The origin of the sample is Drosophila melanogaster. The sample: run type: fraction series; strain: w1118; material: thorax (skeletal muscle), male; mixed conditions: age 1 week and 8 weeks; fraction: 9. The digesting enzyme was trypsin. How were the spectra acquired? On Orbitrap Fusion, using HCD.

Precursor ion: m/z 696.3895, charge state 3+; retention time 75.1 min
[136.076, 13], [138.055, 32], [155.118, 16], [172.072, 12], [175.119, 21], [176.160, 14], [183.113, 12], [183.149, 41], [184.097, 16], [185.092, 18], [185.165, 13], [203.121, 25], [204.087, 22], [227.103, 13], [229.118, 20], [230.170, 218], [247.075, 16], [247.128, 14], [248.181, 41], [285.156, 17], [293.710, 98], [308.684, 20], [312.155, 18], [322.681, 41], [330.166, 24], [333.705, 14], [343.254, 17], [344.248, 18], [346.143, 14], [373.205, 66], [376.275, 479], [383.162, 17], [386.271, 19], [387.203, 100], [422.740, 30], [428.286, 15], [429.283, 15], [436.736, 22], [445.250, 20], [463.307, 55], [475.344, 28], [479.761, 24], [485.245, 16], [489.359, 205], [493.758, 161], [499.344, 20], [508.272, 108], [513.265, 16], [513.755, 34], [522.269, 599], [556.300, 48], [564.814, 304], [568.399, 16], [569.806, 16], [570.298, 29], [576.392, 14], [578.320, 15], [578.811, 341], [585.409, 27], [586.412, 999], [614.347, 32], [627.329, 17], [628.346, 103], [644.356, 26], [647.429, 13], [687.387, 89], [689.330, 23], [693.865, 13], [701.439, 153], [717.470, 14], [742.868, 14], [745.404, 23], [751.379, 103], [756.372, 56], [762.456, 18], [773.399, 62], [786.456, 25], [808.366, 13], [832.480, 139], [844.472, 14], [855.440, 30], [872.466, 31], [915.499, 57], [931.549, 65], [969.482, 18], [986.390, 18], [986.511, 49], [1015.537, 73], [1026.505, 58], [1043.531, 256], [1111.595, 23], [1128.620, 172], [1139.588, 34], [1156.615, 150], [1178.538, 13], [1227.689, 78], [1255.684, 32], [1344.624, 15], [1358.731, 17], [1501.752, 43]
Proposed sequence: [TMT6plex]-REEEVNGLVMDPLK[TMT6plex], 99%
Modified residues: a TMT 6/10/11-plex tag on the N-terminus and a TMT 6/10/11-plex tag on K14
Elemental formula: C85[13C]8H157N21[15N]2O28S
Intensity explained: 77%
Backbone bonds with an ion: 12 of 13
Source protein: Ceramide transfer protein (cert, Q9Y128)
Observed mass: 2086.147 Da
Assigned peaks:
NG internal 172.072
EV internal 229.118
whole tag 230.170
MD internal 247.075
NGL internal 285.156
y3^2+ 293.710
b3^2+ 322.681
VMD internal 346.143
y1 376.275
b1 386.271
b4^2+ 387.203
b5^2+ 436.736
b6-NH3^2+ 485.245
y2 489.359
b6^2+ 493.758
b7-H2O^2+ 513.265
b7-NH3^2+ 513.755
b7^2+ 522.269
y3-H2O 568.399
b8-H2O^2+ 569.806
b8-NH3^2+ 570.298
b8^2+ 578.811
y3 586.412
b3-NH3 627.329
b9^2+ 628.346
b3 644.356
b10^2+ 693.865
y4 701.439
b11-NH3^2+ 742.868
a4 745.404
b11^2+ 751.379
b4-NH3 756.372
b4 773.399
y5 832.480
a5 844.472
b5-NH3 855.440
b5 872.466
y6 931.549
b6-NH3 969.482
b6 986.511
a7 1015.537
b7-NH3 1026.505
b7 1043.531
a8 1128.620
b8-NH3 1139.588
b8 1156.615
a9 1227.689
b9 1255.684
b11 1501.752